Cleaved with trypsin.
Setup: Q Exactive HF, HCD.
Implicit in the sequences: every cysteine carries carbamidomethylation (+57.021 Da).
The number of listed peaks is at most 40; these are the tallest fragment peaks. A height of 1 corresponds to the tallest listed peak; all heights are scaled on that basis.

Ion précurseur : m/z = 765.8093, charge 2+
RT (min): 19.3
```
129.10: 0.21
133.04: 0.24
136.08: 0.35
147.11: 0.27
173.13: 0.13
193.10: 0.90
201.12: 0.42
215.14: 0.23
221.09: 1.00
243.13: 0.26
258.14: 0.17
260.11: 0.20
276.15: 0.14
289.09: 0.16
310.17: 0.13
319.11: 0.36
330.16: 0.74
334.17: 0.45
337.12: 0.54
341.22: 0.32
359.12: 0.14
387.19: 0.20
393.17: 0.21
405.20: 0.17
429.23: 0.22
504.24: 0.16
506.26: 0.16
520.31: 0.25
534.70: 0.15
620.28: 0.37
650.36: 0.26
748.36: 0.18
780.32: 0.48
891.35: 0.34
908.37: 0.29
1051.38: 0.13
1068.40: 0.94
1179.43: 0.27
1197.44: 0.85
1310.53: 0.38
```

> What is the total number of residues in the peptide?
Length: 12 residues.

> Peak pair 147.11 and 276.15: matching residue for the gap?
The gap comes to 129.04. The residue that fits is glutamate (E), residue mass 129.04.

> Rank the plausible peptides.
- GYLECQCSQEEK: firm, 99%

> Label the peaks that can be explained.
129.10 y1-H2O; 133.04 immonium C(cam); 136.08 immonium Y; 147.11 y1; 193.10 a2; 215.14 internal LE-CO; 221.09 b2; 243.13 internal LE; 258.14 y2-H2O; 276.15 y2; 289.09 internal CQ; 334.17 b3; 387.19 y3-H2O; 405.20 y3; 534.70 y8 2+; 620.28 y5; 780.32 y6; 891.35 y7-NH3; 908.37 y7; 1051.38 y8-NH3; 1068.40 y8; 1179.43 y9-H2O; 1197.44 y9; 1310.53 y10